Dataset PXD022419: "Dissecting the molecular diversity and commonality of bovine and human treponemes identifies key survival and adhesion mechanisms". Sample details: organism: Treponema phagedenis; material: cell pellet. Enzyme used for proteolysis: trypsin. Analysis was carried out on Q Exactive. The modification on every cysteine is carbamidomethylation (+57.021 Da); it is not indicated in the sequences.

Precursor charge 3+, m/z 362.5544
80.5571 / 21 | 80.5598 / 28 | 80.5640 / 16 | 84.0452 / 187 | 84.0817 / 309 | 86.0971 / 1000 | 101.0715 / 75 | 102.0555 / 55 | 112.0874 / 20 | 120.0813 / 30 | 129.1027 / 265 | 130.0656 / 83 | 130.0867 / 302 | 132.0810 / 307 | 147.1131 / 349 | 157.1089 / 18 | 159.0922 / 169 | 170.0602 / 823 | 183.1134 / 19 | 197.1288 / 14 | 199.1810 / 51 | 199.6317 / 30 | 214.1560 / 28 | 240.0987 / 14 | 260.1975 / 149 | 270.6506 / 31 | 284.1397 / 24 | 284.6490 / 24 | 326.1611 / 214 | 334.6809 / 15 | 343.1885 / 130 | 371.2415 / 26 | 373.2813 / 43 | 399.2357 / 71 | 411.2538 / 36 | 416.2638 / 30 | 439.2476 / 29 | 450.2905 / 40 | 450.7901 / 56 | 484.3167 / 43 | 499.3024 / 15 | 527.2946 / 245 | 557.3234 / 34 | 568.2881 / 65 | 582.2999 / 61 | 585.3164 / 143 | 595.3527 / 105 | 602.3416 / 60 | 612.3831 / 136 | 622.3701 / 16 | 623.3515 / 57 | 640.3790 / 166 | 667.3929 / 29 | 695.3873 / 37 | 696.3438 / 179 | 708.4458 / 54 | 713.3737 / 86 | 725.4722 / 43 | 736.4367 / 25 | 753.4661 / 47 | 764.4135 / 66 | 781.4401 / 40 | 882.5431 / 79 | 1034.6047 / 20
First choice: WRIEQIIK (99%)
Precursor error: +1.9 ppm | Intensity explained: 62% | Source protein: Chaperone protein HtpG (htpG, A0AAE6M825) | Position in protein: 197-204 | Precursor neutral mass: 1084.641 Da | Order not shown by the fragments: I3-E4
Labelled peaks:
86.0971,imm L/I
147.1131,y_1
84.0817,imm K-NH3
130.0867,y_1-NH3
129.1027,y_1-H2O
527.2946,RIEQ internal
326.1611,b_2-NH3
84.0452,imm E-H2O
696.3438,b_5-NH3
159.0922,imm W
260.1975,y_2
585.3164,b_4
343.1885,b_2
713.3737,b_5
882.5431,y_7-NH3
101.0715,imm Q
399.2357,RIE internal
568.2881,b_4-NH3
102.0555,imm E
373.2813,y_3
484.3167,y_4-NH3
450.2905,y_7^2
557.3234,a_4
439.2476,b_3-NH3
284.6490,b_4-NH3^2
112.0874,imm R-NH3